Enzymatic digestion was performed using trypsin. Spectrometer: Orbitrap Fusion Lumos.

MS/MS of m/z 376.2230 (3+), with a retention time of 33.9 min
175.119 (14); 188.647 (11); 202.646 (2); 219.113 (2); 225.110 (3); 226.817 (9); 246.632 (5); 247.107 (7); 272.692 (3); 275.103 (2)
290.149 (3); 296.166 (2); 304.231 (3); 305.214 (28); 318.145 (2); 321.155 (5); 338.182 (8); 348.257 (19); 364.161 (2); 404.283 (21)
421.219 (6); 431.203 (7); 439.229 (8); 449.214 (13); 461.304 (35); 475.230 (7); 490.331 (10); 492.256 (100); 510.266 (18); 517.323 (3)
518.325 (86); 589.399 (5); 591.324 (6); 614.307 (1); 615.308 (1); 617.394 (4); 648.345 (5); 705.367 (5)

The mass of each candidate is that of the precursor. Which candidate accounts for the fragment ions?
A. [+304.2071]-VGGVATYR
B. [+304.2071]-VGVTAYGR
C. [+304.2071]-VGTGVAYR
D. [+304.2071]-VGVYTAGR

Answer: A, [+304.2071]-VGGVATYR. Matched b and y ions per candidate: 8 for A, 3 for B, 4 for C and 3 for D.

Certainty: 99%
Peak assignments:
175.119 y1
246.632 y4-H2O 2+
296.166 y5-H2O 2+
305.214 whole tag
321.155 y2-NH3
338.182 y2
404.283 b1
421.219 y3-H2O
439.229 y3
461.304 b2
490.331 a3
492.256 y4-H2O
510.266 y4
518.325 b3
589.399 a4
591.324 y5-H2O
617.394 b4
648.345 y6-H2O
705.367 y7-H2O